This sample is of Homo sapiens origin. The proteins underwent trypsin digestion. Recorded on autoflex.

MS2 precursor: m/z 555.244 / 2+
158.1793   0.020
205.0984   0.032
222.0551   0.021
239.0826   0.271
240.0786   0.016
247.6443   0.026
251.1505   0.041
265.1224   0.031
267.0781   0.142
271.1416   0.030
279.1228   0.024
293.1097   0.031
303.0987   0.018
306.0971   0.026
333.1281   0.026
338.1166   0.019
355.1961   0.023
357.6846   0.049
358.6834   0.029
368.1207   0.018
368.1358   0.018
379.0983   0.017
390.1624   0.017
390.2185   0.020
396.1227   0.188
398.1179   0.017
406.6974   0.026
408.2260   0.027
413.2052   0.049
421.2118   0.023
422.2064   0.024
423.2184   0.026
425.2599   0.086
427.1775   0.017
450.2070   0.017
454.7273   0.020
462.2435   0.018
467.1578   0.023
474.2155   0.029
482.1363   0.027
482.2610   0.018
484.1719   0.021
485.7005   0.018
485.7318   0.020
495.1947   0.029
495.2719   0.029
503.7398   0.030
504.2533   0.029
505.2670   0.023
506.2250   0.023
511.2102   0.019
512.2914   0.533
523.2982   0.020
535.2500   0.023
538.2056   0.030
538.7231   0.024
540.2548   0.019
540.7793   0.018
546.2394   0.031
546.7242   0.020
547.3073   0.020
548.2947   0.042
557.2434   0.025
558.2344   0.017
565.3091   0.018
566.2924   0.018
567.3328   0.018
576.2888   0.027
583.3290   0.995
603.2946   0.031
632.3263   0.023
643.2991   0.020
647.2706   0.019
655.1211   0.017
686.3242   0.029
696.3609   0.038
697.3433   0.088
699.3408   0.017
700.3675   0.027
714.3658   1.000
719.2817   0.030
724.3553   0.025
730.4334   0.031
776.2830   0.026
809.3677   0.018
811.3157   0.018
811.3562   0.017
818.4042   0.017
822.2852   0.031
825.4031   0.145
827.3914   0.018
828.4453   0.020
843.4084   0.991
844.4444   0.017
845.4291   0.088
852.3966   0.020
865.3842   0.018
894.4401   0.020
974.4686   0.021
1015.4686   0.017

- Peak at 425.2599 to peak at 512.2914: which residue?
  Taking the difference yields 87.0315, in agreement with serine (S), residue mass 87.0320.

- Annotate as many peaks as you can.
  y3 +HLR = 425.2599 | y4 +S = 512.2914 | y5 +A = 583.3290 | y6 +M = 714.3658 | y6^2 = 357.6846 | y7 +E = 843.4084 | y7^2 = 422.2064 | y8^2 +Y = 503.7398 | b2 +CY = 267.0781 | b3 +E = 396.1227 | b7 = 822.2852 | y4-H2O^2 = 247.6443 | y6-H2O = 696.3609 | y6-NH3 = 697.3433 | y7-H2O = 825.4031 | y7-H2O^2 = 413.2052 | a2 = 239.0826 | a3 = 368.1207 | precursor-H2O^2 = 546.2394 | precursor-NH3^2 = 546.7242 | internal HL = 251.1505 | internal YE = 293.1097

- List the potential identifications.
  CYEMASHLR
Confidence: 0.99
Next best: none close

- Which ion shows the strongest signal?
  m/z 714.3658 represents y6, namely the last 6 residues (MASHLR), charge 1+.